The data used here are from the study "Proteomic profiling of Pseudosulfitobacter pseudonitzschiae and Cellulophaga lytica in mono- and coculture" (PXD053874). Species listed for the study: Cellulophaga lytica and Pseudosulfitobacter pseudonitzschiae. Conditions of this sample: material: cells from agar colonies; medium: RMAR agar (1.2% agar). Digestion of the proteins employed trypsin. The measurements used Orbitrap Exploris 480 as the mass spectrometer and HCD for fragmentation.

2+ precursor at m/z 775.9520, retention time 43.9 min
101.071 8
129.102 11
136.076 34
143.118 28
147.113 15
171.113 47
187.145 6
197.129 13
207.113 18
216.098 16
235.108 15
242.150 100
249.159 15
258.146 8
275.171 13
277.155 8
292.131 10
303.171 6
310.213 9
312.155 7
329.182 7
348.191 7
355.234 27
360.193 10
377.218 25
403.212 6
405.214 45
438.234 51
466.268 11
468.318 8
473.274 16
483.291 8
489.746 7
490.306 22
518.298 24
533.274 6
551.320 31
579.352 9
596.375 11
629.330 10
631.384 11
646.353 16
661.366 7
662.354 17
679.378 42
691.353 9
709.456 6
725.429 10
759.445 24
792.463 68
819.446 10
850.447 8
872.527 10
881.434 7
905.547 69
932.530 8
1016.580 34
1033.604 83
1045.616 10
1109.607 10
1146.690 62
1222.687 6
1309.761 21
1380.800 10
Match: GLAYLQLIQIYQK
How sure: near certain, 99%
Chemical formula: C74H119N17O19
Precursor error: +1.7 ppm
Matched intensity: 82%
Bond coverage: 11 of 12
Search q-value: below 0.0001
Source protein: RagB/SusD domain-containing protein (Celly_0664, F0RB97)
Protein positions: 163-175
Species: Cellulophaga lytica
Matched peaks:
147.113  y1
275.171  y2
438.234  y3
551.320  y4
679.378  y5
792.463  y6
905.547  y7
1033.604  y8
1146.690  y9
1309.761  y10
1380.800  y11
171.113  b2
242.150  b3
405.214  b4
518.298  b5
646.353  b6
759.445  b7
872.527  b8
129.102  y1-H2O
258.146  y2-NH3
662.354  y5-NH3
1016.580  y8-NH3
629.330  b6-NH3
143.118  a2
377.218  a4
490.306  a5
207.113  int AY-CO
235.108  int AY
249.159  int YL-CO
277.155  int YL
292.131  int YQ
348.191  int LAY
355.234  int LQL
468.318  int LQLI
483.291  int QLIQ
533.274  int QIYQ
101.071  Imm-Q
136.076  Imm-Y